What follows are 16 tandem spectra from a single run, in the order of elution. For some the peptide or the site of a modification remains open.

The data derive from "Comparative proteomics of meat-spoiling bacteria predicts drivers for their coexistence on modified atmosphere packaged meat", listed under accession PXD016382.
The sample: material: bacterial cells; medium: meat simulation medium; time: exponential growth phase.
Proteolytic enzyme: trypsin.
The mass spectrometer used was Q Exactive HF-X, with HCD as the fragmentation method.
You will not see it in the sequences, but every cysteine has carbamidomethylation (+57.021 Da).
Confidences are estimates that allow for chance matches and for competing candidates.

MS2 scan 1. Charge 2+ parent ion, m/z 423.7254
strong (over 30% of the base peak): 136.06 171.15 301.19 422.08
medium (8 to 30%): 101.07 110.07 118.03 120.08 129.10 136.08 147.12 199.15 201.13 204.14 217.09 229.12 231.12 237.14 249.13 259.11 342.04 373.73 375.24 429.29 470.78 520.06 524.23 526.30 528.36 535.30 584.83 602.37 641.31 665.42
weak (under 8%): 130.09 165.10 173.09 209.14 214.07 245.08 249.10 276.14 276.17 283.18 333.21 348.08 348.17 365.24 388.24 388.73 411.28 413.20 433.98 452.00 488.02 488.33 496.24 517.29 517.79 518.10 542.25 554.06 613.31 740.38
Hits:
1. DENIVTR, probability 0.90
Chemical formula: C34H59N11O14
Share of listed intensity explained: 5%
Protein: P-type Ca(2+) transporter (RAK27_13130, A0AAW9K151)
Observed mass: 845.436 Da
Peak assignments: [(217.09, "a2"), (375.24, "y3"), (602.37, "y5"), (245.08, "b2"), (276.17, "y2"), (488.33, "y4")]
Likely co-fragmented peptide: VVEFQHVKPGK, 3+, precursor 423.25. Ions: y1 147.12, b2 199.15, y2 204.14, y3 301.19, y4 429.29, y5 528.36, y6 665.42, b6 740.38

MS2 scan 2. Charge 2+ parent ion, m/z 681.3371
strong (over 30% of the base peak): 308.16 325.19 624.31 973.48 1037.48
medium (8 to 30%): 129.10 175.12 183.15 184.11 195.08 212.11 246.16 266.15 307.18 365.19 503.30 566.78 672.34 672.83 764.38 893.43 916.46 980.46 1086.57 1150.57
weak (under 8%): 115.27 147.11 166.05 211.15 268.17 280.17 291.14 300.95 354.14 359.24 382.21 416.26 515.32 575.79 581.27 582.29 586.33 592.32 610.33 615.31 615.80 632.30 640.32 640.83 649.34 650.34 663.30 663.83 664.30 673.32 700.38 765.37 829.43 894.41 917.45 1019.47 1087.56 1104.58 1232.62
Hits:
1. NPIGSENM(ox)SGLAR, probability 0.99
Chemical formula: C54H92N18O21S
Share of listed intensity explained: 84%
Observed mass: 1360.660 Da
Peak assignments: [(1037.48, "y10"), (325.19, "b3"), (973.48, "y10-CH4SO"), (308.16, "b3-NH3"), (624.31, "y12^2"), (212.11, "b2"), (980.46, "y9"), (307.18, "b3-H2O"), (1150.57, "y11"), (184.11, "a2"), (175.12, "y1"), (764.38, "y7"), (183.15, "PI-CO internal"), (672.83, "precursor-NH3^2"), (503.30, "y5"), (893.43, "y8"), (672.34, "precursor-H2O^2"), (365.19, "b4-NH3"), (246.16, "y2"), (916.46, "y9-CH4SO"), (566.78, "y11-H2O^2"), (1086.57, "y11-CH4SO"), (195.08, "b2-NH3"), (575.79, "y11^2"), (211.15, "PI internal"), (1019.47, "y10-H2O"), (650.34, "y6"), (700.38, "y7-CH4SO"), (416.26, "y4"), (382.21, "b4"), (649.34, "precursor-CH4SO^2"), (592.32, "y12-CH4SO^2"), (829.43, "y8-CH4SO"), (615.31, "y12-H2O^2"), (359.24, "y3"), (268.17, "PIG internal"), (581.27, "b6-NH3"), (615.80, "y12-NH3^2")]

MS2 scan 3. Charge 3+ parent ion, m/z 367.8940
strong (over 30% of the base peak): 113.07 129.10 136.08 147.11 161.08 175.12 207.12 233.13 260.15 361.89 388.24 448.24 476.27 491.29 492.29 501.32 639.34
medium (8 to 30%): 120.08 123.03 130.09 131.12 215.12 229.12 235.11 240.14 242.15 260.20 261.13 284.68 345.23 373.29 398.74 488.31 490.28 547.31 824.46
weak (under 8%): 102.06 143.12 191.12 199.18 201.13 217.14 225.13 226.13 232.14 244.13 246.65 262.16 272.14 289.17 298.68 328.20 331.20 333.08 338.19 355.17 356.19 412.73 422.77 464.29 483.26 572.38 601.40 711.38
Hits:
1. EKDKLDLLK, probability 0.99
Chemical formula: C49H88N12O16
Share of listed intensity explained: 20%
Protein: UTP--glucose-1-phosphate uridylyltransferase (galU, A0AAW9JYN3)
Observed mass: 1100.660 Da
Peak assignments: [(129.10, "y1-H2O"), (361.89, "precursor-H2O^3"), (147.11, "y1"), (130.09, "y1-NH3"), (488.31, "y4"), (260.20, "y2"), (824.46, "b7-H2O"), (240.14, "b2-H2O"), (373.29, "y3"), (483.26, "b4-H2O"), (711.38, "b6-H2O"), (298.68, "b5-H2O^2"), (355.17, "b3-H2O"), (422.77, "y7^2"), (601.40, "y5"), (412.73, "b7-H2O^2"), (102.06, "a1")]

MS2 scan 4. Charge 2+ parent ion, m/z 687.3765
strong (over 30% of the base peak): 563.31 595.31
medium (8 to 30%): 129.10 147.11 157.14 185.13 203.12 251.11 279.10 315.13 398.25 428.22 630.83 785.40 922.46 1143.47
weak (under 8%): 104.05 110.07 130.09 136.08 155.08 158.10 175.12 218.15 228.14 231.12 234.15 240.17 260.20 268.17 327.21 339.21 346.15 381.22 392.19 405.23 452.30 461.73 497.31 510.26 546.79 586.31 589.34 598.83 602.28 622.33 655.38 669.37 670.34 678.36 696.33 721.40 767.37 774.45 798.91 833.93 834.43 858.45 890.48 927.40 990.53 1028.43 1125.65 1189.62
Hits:
1. IAPGIHYTM(ox)GGIK, probability 0.99
Chemical formula: C62H100N16O17S
Share of listed intensity explained: 58%
Protein: Flavocytochrome c (RAK27_07835, A0AAW9K2B2)
Observed mass: 1372.738 Da
Peak assignments: [(595.31, "y11^2"), (563.31, "y11-CH4SO^2"), (129.10, "y1-H2O"), (630.83, "y12^2"), (922.46, "y8"), (147.11, "y1"), (157.14, "a2"), (185.13, "b2"), (785.40, "y7"), (461.73, "y8^2"), (268.17, "PGI internal"), (155.08, "PG internal"), (260.20, "y2"), (104.05, "Imm-M"), (1189.62, "y11"), (136.08, "Imm-Y"), (598.83, "y12-CH4SO^2"), (110.07, "Imm-H"), (858.45, "y8-CH4SO"), (405.23, "PGIH internal"), (130.09, "y1-NH3"), (655.38, "precursor-CH4SO^2"), (546.79, "y10^2"), (228.14, "GGI internal"), (721.40, "y7-CH4SO"), (622.33, "y6"), (339.21, "b4"), (452.30, "b5"), (678.36, "precursor-H2O^2")]

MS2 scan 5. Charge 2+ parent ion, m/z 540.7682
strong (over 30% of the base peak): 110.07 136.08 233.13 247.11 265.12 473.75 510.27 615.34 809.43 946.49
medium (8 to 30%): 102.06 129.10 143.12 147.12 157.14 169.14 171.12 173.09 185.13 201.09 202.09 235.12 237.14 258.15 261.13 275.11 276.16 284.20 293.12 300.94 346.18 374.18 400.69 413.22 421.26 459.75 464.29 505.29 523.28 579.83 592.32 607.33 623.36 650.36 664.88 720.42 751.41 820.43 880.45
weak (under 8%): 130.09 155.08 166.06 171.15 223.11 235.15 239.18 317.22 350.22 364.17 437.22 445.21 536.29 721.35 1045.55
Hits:
1. AEETGEFGLK, probability 0.90
Chemical formula: C47H73N11O18
Share of listed intensity explained: 14%
Protein: DNA translocase FtsK (RAK27_15675, A0AAW9K661)
Observed mass: 1079.522 Da
Peak assignments: [(173.09, "a2"), (201.09, "b2"), (880.45, "y8"), (102.06, "Imm-E"), (147.12, "y1"), (751.41, "y7"), (129.10, "y1-H2O"), (650.36, "y6"), (464.29, "y4"), (130.09, "y1-NH3"), (317.22, "y3")]
Likely co-fragmented peptide: EYVALVHGEIPHEK, 3+, precursor 540.96. Ions: y2 276.16, b2 293.12, y3 413.22, y4 510.27, y5 623.36, y7 809.43, y8 946.49, y9 1045.55

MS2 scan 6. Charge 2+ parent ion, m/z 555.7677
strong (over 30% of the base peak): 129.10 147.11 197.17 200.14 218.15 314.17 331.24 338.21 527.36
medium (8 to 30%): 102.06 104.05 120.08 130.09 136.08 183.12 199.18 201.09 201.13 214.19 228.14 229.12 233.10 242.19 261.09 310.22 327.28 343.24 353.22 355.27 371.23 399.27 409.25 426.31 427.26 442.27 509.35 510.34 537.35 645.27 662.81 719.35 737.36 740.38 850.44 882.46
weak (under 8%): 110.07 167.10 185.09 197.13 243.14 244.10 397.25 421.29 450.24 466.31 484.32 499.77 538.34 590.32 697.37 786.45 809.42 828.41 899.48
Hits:
1. MEIM(ox)LNSEK, probability 0.90
Chemical formula: C45H79N11O17S2
Share of listed intensity explained: 22%
Protein: Elongation factor 4 (lepA, A0AAW9K4C0)
Observed mass: 1109.521 Da
Peak assignments: [(129.10, "y1-H2O"), (147.11, "y1"), (130.09, "y1-NH3"), (261.09, "b2"), (104.05, "Imm-M"), (233.10, "a2"), (102.06, "Imm-E"), (737.36, "y6"), (850.44, "y7"), (719.35, "y6-H2O"), (590.32, "y5"), (786.45, "y7-CH4SO")]

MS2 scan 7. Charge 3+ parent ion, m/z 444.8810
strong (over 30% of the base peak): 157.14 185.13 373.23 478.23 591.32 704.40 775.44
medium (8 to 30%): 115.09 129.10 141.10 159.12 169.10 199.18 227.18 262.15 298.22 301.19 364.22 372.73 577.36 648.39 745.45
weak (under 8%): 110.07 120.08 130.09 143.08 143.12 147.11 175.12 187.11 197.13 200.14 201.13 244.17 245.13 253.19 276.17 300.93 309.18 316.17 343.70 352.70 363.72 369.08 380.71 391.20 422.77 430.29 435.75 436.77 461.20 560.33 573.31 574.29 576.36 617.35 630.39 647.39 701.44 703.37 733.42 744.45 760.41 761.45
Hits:
1. NDDDIAELYHK, probability 0.80
Observed mass: 1331.621 Da
Peak assignments: [(147.11, "y1"), (380.71, "y6^2"), (760.41, "y6"), (560.33, "y4"), (110.07, "Imm-H"), (130.09, "y1-NH3")]

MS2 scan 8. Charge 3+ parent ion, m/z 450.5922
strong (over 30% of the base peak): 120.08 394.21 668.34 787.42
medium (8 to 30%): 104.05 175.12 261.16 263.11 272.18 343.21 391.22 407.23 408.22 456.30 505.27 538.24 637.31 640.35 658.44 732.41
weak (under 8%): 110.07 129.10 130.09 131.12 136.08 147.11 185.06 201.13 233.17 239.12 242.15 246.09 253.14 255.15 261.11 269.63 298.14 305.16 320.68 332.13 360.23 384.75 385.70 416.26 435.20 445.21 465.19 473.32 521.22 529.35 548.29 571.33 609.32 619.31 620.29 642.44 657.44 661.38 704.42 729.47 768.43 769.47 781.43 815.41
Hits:
1. YRDILAIPSSSK, probability 0.90
Chemical formula: C60H100N16O19
Share of listed intensity explained: 13%
Protein: RNA polymerase factor sigma-54 (rpoN, A0AAW9K617)
Observed mass: 1348.755 Da
Peak assignments: [(505.27, "y5"), (732.41, "b6"), (253.14, "y5^2"), (129.10, "y1-H2O"), (147.11, "y1"), (704.42, "a6"), (136.08, "Imm-Y"), (661.38, "b5"), (548.29, "b4"), (130.09, "y1-NH3"), (435.20, "b3")]

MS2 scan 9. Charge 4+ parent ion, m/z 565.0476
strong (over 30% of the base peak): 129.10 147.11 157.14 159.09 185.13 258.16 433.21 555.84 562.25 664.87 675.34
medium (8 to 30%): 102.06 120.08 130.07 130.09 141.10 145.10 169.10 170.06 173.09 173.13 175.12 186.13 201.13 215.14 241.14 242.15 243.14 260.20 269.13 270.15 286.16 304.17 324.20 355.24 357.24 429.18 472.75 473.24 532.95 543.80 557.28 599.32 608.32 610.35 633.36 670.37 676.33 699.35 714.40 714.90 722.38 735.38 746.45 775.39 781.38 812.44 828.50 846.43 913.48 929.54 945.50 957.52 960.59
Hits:
1. AINDKEEIKPMAEIIEEER, probability 0.90
Chemical formula: C96H161N25O35S
Share of listed intensity explained: 25%
Protein: DNA polymerase III PolC-type (polC, A0AAW9JNV0)
Observed mass: 2256.161 Da
Peak assignments: [(562.25, "y4"), (157.14, "a2"), (675.34, "y5"), (185.13, "b2"), (433.21, "y3"), (304.17, "y2"), (175.12, "y1"), (913.48, "b8"), (735.38, "b13^2"), (102.06, "Imm-E"), (429.18, "PMAE internal")]
Likely co-fragmented peptide: ALVAVEGDIDK, 2+, precursor 565.31. Ions: y1 147.11, b4 355.24, y7 775.39, y8 846.43, y9 945.50

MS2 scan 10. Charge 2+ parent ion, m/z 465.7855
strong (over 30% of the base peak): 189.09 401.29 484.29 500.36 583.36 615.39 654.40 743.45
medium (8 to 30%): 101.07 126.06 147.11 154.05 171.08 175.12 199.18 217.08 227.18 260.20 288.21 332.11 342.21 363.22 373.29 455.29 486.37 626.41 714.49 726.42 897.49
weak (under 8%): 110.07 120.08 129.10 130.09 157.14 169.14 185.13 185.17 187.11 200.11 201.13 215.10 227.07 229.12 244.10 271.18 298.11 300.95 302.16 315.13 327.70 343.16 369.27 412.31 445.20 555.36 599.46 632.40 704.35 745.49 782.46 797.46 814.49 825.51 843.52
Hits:
1. SEDIILLK, probability 0.99
Chemical formula: C42H75N9O14
Share of listed intensity explained: 19%
Protein: HD domain-containing protein (RAK27_15590, A0AAW9JWT6)
Observed mass: 929.556 Da
Peak assignments: [(189.09, "a2"), (714.49, "y6"), (217.08, "b2"), (332.11, "b3"), (373.29, "y3"), (260.20, "y2"), (147.11, "y1"), (486.37, "y4"), (129.10, "y1-H2O"), (599.46, "y5"), (130.09, "y1-NH3"), (843.52, "y7"), (445.20, "b4")]

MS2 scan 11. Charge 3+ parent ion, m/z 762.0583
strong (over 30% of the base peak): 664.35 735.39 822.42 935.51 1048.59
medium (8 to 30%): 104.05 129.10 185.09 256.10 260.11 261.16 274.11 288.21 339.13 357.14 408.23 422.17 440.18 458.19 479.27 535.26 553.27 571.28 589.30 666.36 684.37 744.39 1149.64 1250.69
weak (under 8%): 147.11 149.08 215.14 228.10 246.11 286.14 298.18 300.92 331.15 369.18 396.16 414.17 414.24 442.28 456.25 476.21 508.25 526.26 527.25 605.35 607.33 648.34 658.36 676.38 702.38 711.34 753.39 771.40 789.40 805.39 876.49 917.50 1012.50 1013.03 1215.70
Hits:
1. MQAVANEHGMPLEISAYPVAR, probability 0.90
Chemical formula: C99H158N28O30S2
Share of listed intensity explained: 7%
Protein: PTS sugar transporter subunit IIB (RAK27_09575, A0AAW9JTL8)
Observed mass: 2283.153 Da
Peak assignments: [(260.11, "b2"), (104.05, "Imm-M"), (1013.03, "y19^2"), (702.38, "y13^2"), (331.15, "b3"), (1215.70, "y11"), (442.28, "y4"), (876.49, "y8"), (676.38, "y6"), (605.35, "y5")]
Likely co-fragmented peptide: DGTTTLLSAGQAFNK, 2+, precursor 762.40. Ions: y1 147.11, y2 261.16, b3 274.11, y3 408.23, b5 476.21, y4 479.27, y5 607.33, y6 664.35, y7 735.39, b8 789.40, y8 822.42, y9 935.51, y10 1048.59, y11 1149.64, y12 1250.69

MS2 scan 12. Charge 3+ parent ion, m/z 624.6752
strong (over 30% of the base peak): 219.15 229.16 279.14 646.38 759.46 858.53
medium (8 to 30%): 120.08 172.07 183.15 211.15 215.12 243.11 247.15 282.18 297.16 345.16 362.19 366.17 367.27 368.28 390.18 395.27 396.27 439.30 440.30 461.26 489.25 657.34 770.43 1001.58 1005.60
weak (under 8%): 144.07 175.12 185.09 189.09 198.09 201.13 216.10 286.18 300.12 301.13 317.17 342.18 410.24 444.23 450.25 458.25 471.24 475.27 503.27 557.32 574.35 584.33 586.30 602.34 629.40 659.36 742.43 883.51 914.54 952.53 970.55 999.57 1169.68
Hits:
1. DTTASQVGIGAVIFHDLK, probability 0.60
Observed mass: 1871.004 Da
Peak assignments: [(120.08, "Imm-F"), (189.09, "a2"), (999.57, "y9"), (300.12, "b3-H2O"), (742.43, "y14^2"), (1169.68, "y11"), (659.36, "y5")]

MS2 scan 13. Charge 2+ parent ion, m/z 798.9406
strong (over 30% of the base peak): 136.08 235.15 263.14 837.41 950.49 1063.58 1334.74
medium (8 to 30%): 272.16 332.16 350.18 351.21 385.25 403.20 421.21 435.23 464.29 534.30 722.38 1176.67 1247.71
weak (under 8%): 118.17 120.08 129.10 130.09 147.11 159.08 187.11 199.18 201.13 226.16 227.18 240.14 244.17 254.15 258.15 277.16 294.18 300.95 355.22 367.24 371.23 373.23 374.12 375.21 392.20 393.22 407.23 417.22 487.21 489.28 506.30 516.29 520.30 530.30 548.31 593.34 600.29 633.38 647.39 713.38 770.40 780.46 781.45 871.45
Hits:
1. YVSAILLDEELGFK, probability 0.99
Chemical formula: C75H117N15O23
Share of listed intensity explained: 88%
Protein: Tagatose 1,6-diphosphate aldolase (lacD, A0AAW9JLI2)
Observed mass: 1595.867 Da
Peak assignments: [(235.15, "a2"), (136.08, "Imm-Y"), (1063.58, "y9"), (950.49, "y8"), (1334.74, "y12"), (263.14, "b2"), (837.41, "y7"), (403.20, "b4-H2O"), (1176.67, "y10"), (272.16, "SAI internal"), (464.29, "y4"), (421.21, "b4"), (351.21, "y3"), (350.18, "b3"), (332.16, "b3-H2O"), (722.38, "y6"), (534.30, "b5"), (385.25, "SAIL internal"), (1247.71, "y11"), (593.34, "y5"), (506.30, "a5"), (147.11, "y1"), (129.10, "y1-H2O"), (371.23, "VSAI internal"), (487.21, "LDEE internal"), (516.29, "b5-H2O"), (294.18, "y2"), (647.39, "b6"), (120.08, "Imm-F"), (227.18, "IL internal"), (240.14, "VSA-H2O internal"), (277.16, "y2-NH3"), (199.18, "IL-CO internal"), (258.15, "VSA internal"), (159.08, "SA internal"), (374.12, "DEE internal"), (130.09, "y1-NH3"), (393.22, "a4"), (187.11, "VS internal"), (254.15, "SAI-H2O internal")]

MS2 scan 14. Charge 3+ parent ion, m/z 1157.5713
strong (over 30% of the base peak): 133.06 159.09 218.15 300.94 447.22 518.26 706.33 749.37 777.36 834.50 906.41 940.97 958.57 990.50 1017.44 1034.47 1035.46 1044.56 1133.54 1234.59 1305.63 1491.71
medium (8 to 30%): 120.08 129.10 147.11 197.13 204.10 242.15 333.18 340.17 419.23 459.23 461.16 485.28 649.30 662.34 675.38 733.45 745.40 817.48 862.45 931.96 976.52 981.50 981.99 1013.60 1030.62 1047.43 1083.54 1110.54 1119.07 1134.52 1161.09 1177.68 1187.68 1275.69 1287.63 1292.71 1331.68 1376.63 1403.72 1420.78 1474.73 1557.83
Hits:
1. QLGIHIATPVFDGASEEDVWATVQEAGMANDAK, probability 0.99
Chemical formula: C151H232N40O52S
Share of listed intensity explained: 72%
Protein: DNA-directed RNA polymerase subunit beta (rpoB, A0AAW9JRT0)
Observed mass: 3469.692 Da
Peak assignments: [(1234.59, "y12"), (706.33, "y7"), (1034.47, "y10"), (1305.63, "y13"), (777.36, "y8"), (1491.71, "y14"), (518.26, "y5"), (906.41, "y9"), (834.50, "b8"), (1133.54, "y11"), (1017.44, "y10-NH3"), (940.97, "b18^2"), (159.09, "Imm-W"), (447.22, "y4"), (990.50, "b19^2"), (218.15, "y2"), (147.11, "y1"), (981.50, "b19-H2O^2"), (1110.54, "b21-NH3^2"), (931.96, "b18-H2O^2"), (817.48, "b8-NH3"), (461.16, "SEED internal"), (333.18, "y3"), (120.08, "Imm-F"), (649.30, "y6"), (1083.54, "b20^2"), (733.45, "b7"), (1030.62, "b10"), (981.99, "b19-NH3^2"), (459.23, "PVFD internal"), (197.13, "PV internal"), (745.40, "b15-H2O^2"), (129.10, "y1-H2O"), (1275.69, "b12-NH3"), (1119.07, "b21^2"), (1013.60, "b10-NH3"), (242.15, "b2"), (675.38, "b13^2"), (1292.71, "b12"), (1287.63, "y13-H2O"), (1177.68, "b11"), (1420.78, "b14"), (1161.09, "b22-NH3^2")]

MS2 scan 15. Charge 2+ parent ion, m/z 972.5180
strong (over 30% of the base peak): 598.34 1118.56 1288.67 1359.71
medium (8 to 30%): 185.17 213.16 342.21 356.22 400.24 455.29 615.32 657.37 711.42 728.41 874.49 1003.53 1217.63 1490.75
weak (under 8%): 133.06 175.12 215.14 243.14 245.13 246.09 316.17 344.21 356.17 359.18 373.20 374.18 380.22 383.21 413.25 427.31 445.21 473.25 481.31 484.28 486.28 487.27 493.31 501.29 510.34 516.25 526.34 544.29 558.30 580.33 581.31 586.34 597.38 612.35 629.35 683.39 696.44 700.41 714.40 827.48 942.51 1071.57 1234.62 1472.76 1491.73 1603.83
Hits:
1. MNLLSGLLDDVHYNIAR, probability 0.90
Chemical formula: C85H138N24O26S
Share of listed intensity explained: 2%
Protein: Phenylalanine--tRNA ligase beta subunit (pheT, A0AAW9K3W0)
Observed mass: 1943.021 Da
Peak assignments: [(175.12, "y1"), (246.09, "b2"), (359.18, "b3"), (1472.76, "y13")]

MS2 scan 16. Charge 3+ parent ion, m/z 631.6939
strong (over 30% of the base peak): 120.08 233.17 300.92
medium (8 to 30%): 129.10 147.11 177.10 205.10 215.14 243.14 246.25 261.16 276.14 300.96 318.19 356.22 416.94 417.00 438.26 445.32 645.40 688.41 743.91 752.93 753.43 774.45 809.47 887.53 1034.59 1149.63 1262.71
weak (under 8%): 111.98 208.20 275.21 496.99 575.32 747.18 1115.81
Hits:
1. AGFIELLDFLEAEGIKK, probability 0.99
Chemical formula: C89H141N19O26
Share of listed intensity explained: 76%
Protein: HAD family phosphatase (RAK27_16300, A0AAW9K307)
Observed mass: 1892.060 Da
Peak assignments: [(120.08, "Imm-F"), (233.17, "FI-CO internal"), (243.14, "IE internal"), (276.14, "b3"), (753.43, "y13^2+i"), (809.47, "y14^2"), (752.93, "y13^2"), (774.45, "y7"), (1149.63, "y10"), (688.41, "y12^2"), (318.19, "GFI internal"), (887.53, "y8"), (215.14, "IE-CO internal"), (261.16, "FI internal"), (1034.59, "y9"), (356.22, "IEL internal"), (743.91, "y13-H2O^2"), (177.10, "GF-CO internal"), (445.32, "y4"), (645.40, "y6"), (129.10, "y1-H2O"), (1262.71, "y11"), (205.10, "GF internal"), (147.11, "y1"), (575.32, "y10^2"), (275.21, "y2")]